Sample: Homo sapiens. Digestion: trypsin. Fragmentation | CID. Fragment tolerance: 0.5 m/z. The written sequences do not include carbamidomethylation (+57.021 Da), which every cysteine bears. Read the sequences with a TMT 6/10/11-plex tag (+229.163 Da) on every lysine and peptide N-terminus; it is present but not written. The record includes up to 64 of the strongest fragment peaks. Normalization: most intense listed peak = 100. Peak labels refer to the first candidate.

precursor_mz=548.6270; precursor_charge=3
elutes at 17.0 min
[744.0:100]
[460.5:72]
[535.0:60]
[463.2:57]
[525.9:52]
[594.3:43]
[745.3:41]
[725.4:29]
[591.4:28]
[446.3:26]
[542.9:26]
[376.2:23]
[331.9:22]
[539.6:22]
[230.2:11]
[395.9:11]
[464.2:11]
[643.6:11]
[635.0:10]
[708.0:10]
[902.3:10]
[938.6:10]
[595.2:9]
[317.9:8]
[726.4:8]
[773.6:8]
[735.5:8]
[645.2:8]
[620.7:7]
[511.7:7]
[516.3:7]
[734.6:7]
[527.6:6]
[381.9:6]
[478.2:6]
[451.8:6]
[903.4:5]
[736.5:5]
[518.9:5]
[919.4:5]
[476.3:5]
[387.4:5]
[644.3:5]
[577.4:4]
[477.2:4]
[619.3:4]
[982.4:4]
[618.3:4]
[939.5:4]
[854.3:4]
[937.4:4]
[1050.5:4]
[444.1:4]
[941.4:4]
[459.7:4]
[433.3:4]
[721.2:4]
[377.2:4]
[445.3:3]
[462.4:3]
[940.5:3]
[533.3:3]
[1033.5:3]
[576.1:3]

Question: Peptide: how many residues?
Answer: A total of 9 residues.

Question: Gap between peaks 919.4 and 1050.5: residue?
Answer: The distance between the peaks is 131.1, which fits the residue mass of methionine (M), 131.0.

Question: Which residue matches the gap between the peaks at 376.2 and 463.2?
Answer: The gap amounts to 87.0; the matching residue is serine (S) at residue mass 87.0.

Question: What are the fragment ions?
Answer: 460.5 b5^2, 463.2 y2, 525.9 b6^2, 594.3 y3, 725.4 y4, 591.4 b7^2, 446.3 y2-NH3, 542.9 prec-H2O^3, 376.2 y1, 331.9 b3^2, 395.9 b4^2, 464.2 y2+i, 635.0 b8^2, 595.2 y3+i, 726.4 y4+i, 516.3 b2-NH3, 919.4 b5, 644.3 b3-H2O, 577.4 y3-NH3, 982.4 y6, 854.3 y5, 1050.5 b6, 377.2 y1+i, 533.3 b2

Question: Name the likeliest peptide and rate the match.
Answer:
1. RFEQEMMSK	near certain

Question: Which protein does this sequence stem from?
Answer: STE20-like serine/threonine-protein kinase (SLK, Q9H2G2), residues 862 to 870.